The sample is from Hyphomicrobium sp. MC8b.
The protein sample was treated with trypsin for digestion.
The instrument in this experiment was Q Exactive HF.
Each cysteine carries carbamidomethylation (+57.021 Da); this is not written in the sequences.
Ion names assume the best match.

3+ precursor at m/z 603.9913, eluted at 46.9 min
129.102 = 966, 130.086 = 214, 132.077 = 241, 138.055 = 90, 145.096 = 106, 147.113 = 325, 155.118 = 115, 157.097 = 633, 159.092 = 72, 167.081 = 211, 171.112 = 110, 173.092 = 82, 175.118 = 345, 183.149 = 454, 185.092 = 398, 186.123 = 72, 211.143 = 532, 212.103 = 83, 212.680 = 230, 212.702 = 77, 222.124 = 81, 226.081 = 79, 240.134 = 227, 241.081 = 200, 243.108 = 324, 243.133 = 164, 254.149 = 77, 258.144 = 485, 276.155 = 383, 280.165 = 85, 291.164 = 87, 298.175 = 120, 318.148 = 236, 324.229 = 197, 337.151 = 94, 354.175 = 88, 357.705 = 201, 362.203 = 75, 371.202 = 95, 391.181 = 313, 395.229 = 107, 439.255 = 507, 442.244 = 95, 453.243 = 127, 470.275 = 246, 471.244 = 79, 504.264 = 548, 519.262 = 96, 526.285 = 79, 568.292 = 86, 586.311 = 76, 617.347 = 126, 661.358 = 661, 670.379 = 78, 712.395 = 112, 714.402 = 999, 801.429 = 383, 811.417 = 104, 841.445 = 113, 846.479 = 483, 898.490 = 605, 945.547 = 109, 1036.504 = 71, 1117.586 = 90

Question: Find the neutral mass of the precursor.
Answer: The expression (m/z − 1.00728) × 3 evaluates to 1808.952 Da.

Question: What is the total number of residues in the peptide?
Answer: A total of 16 residues.

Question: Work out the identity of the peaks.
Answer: y1-H2O at 129.102; y1-NH3 at 130.086; y1 at 147.113; b2-NH3 at 226.081; b2 at 243.108; y2-H2O at 258.144; y2 at 276.155; int(SPL-H2O) at 280.165; int(SPL) at 298.175; int(PLL) at 324.229; b3-NH3 at 354.175; y6++ at 357.705; b3 at 371.202; y3 at 391.181; int(PSPL) at 395.229; int(PLLD) at 439.255; b4-NH3 at 453.243; b4 at 470.275; int(VLEE) at 471.244; y4 at 504.264; y5 at 617.347; b6 at 712.395; y6 at 714.402; y7 at 801.429; b7 at 841.445; y8 at 898.490

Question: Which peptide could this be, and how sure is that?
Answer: NQKVLEEAPSPLLDEK [99%]

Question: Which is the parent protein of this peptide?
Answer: propionyl-CoA carboxylase (SAMN04488557_1054, A0A1I7N249, Hyphomicrobium facile), residues 253 to 268 (not unique: other genes encoding it, 1).

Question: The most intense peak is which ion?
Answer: That's y6 at m/z 714.402, in other words the last 6 residues (PLLDEK), charge 1+.

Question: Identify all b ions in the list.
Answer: b2, b3, b4, b6 and b7.

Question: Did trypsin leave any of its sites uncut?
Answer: The enzyme failed to cut after K3, giving a count of 1.